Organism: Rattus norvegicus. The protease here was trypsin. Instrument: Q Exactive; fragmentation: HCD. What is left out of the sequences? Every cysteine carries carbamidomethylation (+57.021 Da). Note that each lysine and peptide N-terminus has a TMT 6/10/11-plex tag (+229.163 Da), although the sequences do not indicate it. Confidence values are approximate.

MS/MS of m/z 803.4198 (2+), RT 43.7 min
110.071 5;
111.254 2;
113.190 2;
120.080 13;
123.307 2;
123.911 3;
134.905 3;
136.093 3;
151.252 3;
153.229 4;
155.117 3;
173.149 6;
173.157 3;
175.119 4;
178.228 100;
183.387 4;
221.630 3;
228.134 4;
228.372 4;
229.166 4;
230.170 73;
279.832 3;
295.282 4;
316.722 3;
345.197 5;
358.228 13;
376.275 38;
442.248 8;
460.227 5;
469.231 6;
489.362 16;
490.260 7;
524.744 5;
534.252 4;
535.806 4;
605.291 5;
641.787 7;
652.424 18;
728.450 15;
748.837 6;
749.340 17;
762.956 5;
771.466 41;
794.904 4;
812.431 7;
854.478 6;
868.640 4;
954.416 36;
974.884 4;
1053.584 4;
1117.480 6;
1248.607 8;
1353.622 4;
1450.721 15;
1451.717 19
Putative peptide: QCSFSDYLK, 99%
Molecular formula: C66[13C]8H114N14[15N]2O21S
Intensity explained: 40%
Bonds covered: 6 of 8
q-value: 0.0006
From protein: Rab proteins geranylgeranyltransferase component A (Chml, A0A8I6AAJ7)
Residues: 318-326
Stretches of unproven order: C2-S3, S5-D6
Fragment ions: [(376.275, "y1 +K"), (489.362, "y2 +L"), (652.424, "y3 +Y"), (854.478, "y5 +SD"), (1248.607, "y8 +CSF"), (358.228, "b1 +Q"), (605.291, "b3 +CS"), (954.416, "b6 +FSD"), (1117.480, "b7 +Y"), (490.260, "a2"), (794.904, "parent-17^2+"), (120.080, "imm F"), (230.170, "cleaved tag")]